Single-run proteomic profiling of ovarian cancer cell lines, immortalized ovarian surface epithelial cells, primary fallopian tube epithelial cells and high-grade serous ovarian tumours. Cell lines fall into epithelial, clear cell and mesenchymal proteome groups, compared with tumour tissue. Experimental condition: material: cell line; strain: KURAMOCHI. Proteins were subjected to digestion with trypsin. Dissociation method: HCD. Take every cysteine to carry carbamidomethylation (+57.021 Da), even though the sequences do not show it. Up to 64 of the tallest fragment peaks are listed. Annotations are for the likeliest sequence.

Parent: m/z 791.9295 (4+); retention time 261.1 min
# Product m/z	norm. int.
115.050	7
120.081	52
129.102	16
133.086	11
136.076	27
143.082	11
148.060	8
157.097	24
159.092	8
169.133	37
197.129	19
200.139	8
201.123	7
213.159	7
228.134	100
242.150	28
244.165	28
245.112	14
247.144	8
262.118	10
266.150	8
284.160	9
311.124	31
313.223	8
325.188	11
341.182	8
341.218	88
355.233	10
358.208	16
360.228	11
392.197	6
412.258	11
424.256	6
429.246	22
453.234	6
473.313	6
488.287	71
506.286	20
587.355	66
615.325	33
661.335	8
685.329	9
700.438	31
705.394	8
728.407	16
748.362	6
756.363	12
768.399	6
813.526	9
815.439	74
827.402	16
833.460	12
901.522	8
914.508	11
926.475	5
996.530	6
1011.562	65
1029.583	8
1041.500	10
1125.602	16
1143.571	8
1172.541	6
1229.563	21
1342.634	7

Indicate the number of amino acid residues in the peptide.
Residues: 29.

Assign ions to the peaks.
115.050 (b(1)) | 120.081 (imm. F) | 129.102 (y(1)-18) | 136.076 (imm. Y) | 157.097 (int. VG) | 159.092 (imm. W) | 169.133 (int. PV-28) | 197.129 (int. PV) | 200.139 (a(2)) | 201.123 (int. LS) | 213.159 (int. VL) | 228.134 (b(2)) | 244.165 (y(2)) | 247.144 (int. FV) | 262.118 (int. FN) | 266.150 (int. SPV-18) | 284.160 (int. SPV) | 313.223 (a(3)) | 341.182 (y(3)-17) | 341.218 (b(3)) | 358.208 (y(3)) | 360.228 (int. LFV) | 429.246 (y(4)) | 473.313 (int. LLFV) | 488.287 (b(4)) | 506.286 (y(9)^2+) | 587.355 (b(5)) | 615.325 (y(5)) | 661.335 (int. PVGPYF) | 700.438 (b(6)) | 728.407 (y(6)) | 813.526 (b(7)) | 815.439 (y(7)) | 914.508 (y(8)) | 1011.562 (y(9)) | 1125.602 (y(10))

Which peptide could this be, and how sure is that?
[Carbamyl]-ALLFVLLSPVGPYFSSGTFNPVSLWANPK
Match probability: 0.99
Lower-ranked matches: nothing close

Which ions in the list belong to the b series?
b1, b2, b3, b4, b5, b6 and b7.

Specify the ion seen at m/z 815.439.
m/z: 815.439 | Ion: y(7) | Description: the last 7 residues (SLWANPK), charge 1+

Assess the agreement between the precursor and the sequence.
The deviation from the calculated m/z of 791.9259 is +4.5 ppm.

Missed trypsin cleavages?
No, none.